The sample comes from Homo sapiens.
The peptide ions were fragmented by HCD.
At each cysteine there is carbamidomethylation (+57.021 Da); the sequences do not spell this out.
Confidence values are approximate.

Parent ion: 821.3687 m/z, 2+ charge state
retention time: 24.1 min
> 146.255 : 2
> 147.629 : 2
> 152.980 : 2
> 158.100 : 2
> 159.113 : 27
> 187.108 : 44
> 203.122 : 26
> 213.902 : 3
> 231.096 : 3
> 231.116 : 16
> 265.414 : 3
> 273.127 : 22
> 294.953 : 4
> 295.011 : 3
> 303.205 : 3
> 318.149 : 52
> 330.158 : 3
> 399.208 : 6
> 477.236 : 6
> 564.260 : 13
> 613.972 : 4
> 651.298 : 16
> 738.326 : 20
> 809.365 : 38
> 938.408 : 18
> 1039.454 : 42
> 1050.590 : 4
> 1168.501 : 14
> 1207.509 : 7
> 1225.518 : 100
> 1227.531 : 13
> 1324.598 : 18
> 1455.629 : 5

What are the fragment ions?
159.113 a2 | 187.108 b2 | 203.122 int(VM-CO) | 231.116 int(VM) | 318.149 b3 | 399.208 b4-H2O | 477.236 y4 | 564.260 y5 | 651.298 y6 | 738.326 y7 | 809.365 y8 | 938.408 y9 | 1039.454 y10 | 1168.501 y11 | 1207.509 y12-H2O | 1225.518 y12 | 1324.598 y13 | 1455.629 y14

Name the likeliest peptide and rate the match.
SVMVGETEASSSSQDK
Chance of being right: 0.99

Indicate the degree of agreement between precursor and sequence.
The calculated value is m/z 821.3672, and the resulting error is +1.8 ppm.